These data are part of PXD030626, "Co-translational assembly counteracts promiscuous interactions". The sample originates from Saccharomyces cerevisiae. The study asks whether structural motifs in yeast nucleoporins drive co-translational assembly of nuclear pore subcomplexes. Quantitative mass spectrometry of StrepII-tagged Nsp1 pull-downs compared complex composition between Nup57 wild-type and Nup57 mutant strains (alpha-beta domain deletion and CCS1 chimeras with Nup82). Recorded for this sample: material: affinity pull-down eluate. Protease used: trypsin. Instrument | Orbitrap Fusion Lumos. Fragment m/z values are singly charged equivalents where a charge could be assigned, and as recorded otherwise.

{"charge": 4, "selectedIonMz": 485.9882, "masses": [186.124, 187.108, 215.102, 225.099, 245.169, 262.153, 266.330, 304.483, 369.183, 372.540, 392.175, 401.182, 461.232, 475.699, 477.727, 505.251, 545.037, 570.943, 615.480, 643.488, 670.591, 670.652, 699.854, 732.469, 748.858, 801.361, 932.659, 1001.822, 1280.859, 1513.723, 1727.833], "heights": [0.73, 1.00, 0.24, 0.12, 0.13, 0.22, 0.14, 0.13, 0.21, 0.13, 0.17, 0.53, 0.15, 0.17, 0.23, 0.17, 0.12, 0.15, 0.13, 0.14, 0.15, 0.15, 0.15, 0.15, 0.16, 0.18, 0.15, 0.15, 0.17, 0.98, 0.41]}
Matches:
1. NVDVDENDKEGSHINKK (prob. 60%)
2. other (prob. 40%)
Marked peaks: a2 186.12 | y13+++ 505.25 | y12++ 699.85 | y13-NH3++ 748.86 | y13 1513.72 | y15 1727.83